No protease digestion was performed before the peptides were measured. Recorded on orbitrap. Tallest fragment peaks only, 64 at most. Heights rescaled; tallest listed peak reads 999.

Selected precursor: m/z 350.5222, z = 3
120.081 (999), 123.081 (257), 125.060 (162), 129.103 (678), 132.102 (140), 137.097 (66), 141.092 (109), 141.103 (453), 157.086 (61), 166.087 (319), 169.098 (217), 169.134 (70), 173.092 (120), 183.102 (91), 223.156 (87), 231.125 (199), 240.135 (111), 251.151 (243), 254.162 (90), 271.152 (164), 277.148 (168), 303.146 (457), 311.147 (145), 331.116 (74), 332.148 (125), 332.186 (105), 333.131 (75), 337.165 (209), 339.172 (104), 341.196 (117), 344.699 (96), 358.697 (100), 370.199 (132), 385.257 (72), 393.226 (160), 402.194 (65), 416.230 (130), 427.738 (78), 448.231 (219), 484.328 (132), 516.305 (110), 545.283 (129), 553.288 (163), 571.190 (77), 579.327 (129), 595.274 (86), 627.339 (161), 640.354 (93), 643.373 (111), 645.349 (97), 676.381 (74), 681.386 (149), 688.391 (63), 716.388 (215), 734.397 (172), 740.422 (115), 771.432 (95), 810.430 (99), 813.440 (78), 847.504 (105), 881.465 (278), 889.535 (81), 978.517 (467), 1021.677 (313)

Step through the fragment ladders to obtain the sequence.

The precursor at m/z 350.5222 with charge 3+ has a neutral mass of 1048.545 Da.

From a start of water plus a proton (19.018), the y ions read from the C-terminal end:
y1 166.087: +147.069 = F
y2 303.146: +137.059 = H
y3 416.230: +113.084 = L/I
y4 553.288: +137.058 = H
y5 681.386: +128.098 = K
y6 810.430: +129.044 = E
y7 881.465: +71.035 = A
y8 978.517: +97.052 = P
Last y -> MH+ (whole peptide): 71.04 = A

b ladder from the N-terminus, baseline proton = 1.007:
b2 169.098: +168.091 = maybe A + P; order not shown
b3 240.135: +71.037 = A

This spectrum was matched to APAEKHLHF, which has a computed mass of 1048.545 Da. The steps do not tell L from I, so the letters chosen there are not shown by the ladders.

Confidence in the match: very high
Ions assigned: {"166.087": "y1", "303.146": "y2", "416.230": "y3", "553.288": "y4", "277.148": "y4^2", "681.386": "y5", "341.196": "y5^2", "810.430": "y6", "881.465": "y7", "978.517": "y8", "169.098": "b2", "240.135": "b3", "141.103": "a2", "516.305": "internal KHLH", "676.381": "internal PAEKHL", "120.081": "imm. F"}